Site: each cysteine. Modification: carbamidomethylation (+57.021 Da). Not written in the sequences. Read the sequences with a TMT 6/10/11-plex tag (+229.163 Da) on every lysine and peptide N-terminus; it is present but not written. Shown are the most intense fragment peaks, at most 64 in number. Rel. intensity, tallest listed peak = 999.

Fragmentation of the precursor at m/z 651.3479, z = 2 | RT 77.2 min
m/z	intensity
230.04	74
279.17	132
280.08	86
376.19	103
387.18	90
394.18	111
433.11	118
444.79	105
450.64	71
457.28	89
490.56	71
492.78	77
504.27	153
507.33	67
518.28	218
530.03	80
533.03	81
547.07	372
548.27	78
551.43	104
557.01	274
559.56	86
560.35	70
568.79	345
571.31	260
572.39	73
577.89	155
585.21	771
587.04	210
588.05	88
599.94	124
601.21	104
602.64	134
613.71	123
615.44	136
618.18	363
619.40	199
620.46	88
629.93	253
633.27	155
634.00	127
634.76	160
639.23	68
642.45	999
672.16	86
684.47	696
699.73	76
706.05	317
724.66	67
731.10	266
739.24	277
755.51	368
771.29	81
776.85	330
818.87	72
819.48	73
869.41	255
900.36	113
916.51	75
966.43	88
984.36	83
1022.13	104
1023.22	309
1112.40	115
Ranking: {"VEIIANDQGN": 0.99}
Monoisotopic mass: 1300.6826 Da; Precursor error: -1.0 ppm; Intensity explained: 37%; Precursor neutral mass: 1300.681 Da
Annotation: 433.11 (y4), 530.03 (y5-17), 547.07 (y5), 571.31 (b3), 572.39 (b3 13C), 601.21 (y6-17), 618.18 (y6), 642.45 (precursor-18^2+), 684.47 (b4), 731.10 (y7), 755.51 (b5), 869.41 (b6), 966.43 (b7-18), 984.36 (b7), 1112.40 (b8)

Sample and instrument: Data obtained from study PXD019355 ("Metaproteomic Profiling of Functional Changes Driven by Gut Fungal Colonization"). Sampled organism(s): Mus musculus. Cleaved with trypsin. Instrument used: Orbitrap Fusion Lumos. Fragmentation used: CID. Fragment tolerance: 0.5 m/z.